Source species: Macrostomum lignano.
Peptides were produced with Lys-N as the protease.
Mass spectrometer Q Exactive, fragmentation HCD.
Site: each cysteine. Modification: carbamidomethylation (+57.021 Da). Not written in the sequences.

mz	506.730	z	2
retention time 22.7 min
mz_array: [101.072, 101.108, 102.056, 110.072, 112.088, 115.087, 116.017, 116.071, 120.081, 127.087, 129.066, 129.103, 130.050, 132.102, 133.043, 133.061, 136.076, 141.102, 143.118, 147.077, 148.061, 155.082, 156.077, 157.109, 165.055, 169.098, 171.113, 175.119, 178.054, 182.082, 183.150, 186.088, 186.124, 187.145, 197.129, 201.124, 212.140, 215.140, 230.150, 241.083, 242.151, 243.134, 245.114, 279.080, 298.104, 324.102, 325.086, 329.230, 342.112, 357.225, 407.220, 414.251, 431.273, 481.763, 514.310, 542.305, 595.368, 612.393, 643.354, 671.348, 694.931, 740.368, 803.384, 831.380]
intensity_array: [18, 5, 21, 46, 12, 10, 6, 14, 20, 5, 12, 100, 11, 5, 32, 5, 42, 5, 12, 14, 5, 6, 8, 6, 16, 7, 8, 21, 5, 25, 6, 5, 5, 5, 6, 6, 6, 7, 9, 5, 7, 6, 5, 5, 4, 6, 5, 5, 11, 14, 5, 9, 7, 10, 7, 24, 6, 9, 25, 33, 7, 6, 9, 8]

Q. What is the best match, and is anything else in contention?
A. RSIGQECY
Reliability: very strong

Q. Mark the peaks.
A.
Q immonium: 101.07
E immonium: 102.06
R-NH3 immonium: 112.09
C(cam) immonium: 133.04
Y immonium: 136.08
y1: 182.08
y2-H2O: 324.10
a3: 329.23
y2: 342.11
b3: 357.23
b4: 414.25
a5: 514.31
b5: 542.31
a6: 643.35
b6: 671.35
a7: 803.38
b7: 831.38